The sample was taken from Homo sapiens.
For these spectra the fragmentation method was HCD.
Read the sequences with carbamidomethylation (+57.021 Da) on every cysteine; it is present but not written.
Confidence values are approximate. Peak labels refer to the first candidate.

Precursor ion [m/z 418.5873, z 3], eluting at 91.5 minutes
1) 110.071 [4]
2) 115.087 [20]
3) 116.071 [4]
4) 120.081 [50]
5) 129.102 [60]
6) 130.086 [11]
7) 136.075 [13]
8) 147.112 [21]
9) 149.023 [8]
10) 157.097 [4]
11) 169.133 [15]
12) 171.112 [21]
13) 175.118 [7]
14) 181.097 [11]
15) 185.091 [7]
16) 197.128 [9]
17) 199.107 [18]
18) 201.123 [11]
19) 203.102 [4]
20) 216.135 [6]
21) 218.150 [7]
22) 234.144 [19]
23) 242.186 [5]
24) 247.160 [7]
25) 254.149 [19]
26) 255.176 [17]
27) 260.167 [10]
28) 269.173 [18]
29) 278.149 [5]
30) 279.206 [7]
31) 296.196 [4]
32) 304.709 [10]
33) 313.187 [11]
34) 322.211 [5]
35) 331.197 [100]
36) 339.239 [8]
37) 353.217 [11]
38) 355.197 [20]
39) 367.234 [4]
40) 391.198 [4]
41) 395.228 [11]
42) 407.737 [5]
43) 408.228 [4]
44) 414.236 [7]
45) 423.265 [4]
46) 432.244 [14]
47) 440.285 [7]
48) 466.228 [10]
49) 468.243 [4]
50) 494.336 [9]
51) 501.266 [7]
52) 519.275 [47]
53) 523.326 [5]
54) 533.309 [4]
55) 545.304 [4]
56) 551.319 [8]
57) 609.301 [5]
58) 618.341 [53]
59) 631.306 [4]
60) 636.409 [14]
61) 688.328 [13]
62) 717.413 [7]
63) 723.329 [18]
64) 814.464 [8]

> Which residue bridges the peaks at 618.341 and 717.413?
The peaks are 99.072 apart, matching valine (V) with residue mass 99.068.

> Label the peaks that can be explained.
147.112: y1 +K, 234.144: y2 +S, 331.197: y3 +P, 432.244: y4 +T, 519.275: y5 +S, 618.341: y6 +V, 717.413: y7 +V, 814.464: y8 +P, 407.737: y8++, 242.186: b2 +IK, 339.239: b3 +P, 440.285: b4 +T, 269.173: b5++ +P, 636.409: b6 +V, 129.102: y1-H2O, 130.086: y1-NH3, 216.135: y2-H2O, 313.187: y3-H2O, 157.097: y3-H2O++, 414.236: y4-H2O, 501.266: y5-H2O, 322.211: b3-NH3, 260.167: b5-H2O++, 169.133: internal PV-CO, 171.112: internal PT-CO, 181.097: internal PT-H2O, 185.091: internal PS, 197.128: internal PV, 199.107: internal PT, 296.196: internal PVV, 395.228: internal PTPV

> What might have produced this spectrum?
IKPTPVVSTPSK
Assignment confidence: 99%

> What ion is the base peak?
The peak at m/z 331.197 is y3: the last 3 residues (PSK), charge 1+.

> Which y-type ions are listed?
y1, y2, y3, y4, y5, y6, y7 and y8.

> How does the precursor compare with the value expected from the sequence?
Error +0.8 ppm vs. calculated m/z 418.5870.

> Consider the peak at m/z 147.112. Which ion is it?
The signal at m/z 147.112 is annotated y1: the last residue (K), charge 1+.